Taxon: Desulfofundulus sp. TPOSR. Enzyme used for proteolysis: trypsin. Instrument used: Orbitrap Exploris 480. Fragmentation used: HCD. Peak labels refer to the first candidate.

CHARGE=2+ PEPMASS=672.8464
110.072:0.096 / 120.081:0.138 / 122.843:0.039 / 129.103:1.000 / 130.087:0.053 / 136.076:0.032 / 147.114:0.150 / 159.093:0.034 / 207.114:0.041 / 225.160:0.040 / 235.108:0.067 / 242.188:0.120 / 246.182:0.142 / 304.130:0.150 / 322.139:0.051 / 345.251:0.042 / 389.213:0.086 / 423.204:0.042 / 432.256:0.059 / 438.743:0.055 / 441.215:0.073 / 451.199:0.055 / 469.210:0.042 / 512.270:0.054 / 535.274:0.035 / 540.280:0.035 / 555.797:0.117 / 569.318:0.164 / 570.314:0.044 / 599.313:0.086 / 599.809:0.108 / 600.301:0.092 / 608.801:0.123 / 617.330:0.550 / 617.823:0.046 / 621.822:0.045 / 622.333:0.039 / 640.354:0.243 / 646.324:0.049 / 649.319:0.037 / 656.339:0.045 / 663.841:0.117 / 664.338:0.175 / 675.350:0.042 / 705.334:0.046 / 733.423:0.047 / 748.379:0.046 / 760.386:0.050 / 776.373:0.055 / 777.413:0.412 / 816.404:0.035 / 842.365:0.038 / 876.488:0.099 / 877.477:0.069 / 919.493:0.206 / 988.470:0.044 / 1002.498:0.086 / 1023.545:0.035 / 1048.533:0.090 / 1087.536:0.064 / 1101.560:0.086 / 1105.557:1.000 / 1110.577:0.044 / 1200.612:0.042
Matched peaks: y1 147.114, y3 432.256, y4 569.318, y5 640.354, y6 777.413, y6++ 389.213, y7 876.488, y7++ 438.743, y8 1023.545, y8++ 512.270, y9 1110.577, y9++ 555.797, y10++ 599.313, b2 235.108, b3 322.139, b4 469.210, b6 705.334, b7 776.373, b9++ 535.274, y1-H2O 129.103, y1-NH3 130.087, y5-H2O 622.333, y6-NH3 760.386, b3-H2O 304.130, b4-H2O 451.199, a2 207.114, a4 441.215, a7 748.379, precursor-H2O++ 663.841, precursor-NH3++ 664.338, immonium H 110.072, immonium F 120.081, y10++ M+1 599.809
Proposed peptides:
  FSSFVHAHREK, probability 99%
PTMs: none | Monoisotopic mass: 1343.6735 Da | Precursor mass error: +3.6 ppm | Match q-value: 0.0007 | Protein match: Iron-sulfur cluster-binding protein (SAMN02745219_00336, A0A1M6B7J8) | Neutral mass: 1343.678 Da | Cleavage: one end was not made by the enzyme | Residues whose order the peaks leave open: none